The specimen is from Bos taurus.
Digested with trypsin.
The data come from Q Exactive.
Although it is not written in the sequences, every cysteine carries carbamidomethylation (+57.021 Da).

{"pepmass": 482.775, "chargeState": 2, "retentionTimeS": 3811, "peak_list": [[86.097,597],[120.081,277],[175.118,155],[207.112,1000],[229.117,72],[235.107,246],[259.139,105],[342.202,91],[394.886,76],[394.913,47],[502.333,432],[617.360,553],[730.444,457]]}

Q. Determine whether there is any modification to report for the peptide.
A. None.

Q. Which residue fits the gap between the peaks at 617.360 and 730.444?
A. A gap of 113.084 fits leucine or isoleucine (L/I), residue mass 113.084.

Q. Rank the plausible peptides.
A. SFIDLITR (0.99)

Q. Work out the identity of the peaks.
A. 175.118 is y1 +R | 502.333 is y4 +LIT | 617.360 is y5 +D | 730.444 is y6 +I | 235.107 is b2 +SF | 259.139 is y2-NH3 | 207.112 is a2 | 229.117 is int. ID | 342.202 is int. IDL | 86.097 is L/I immonium | 120.081 is F immonium

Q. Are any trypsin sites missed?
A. No, none.

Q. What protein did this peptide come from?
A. Multidrug resistance-associated protein 4 (LOC100337076, G3MW08), residues 294 to 301; number of other genes with the same peptide: 4.

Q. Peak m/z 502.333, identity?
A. m/z 502.333 is assigned as y4, that is, the last 4 residues (LITR), charge 1+.

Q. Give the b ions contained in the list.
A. b2.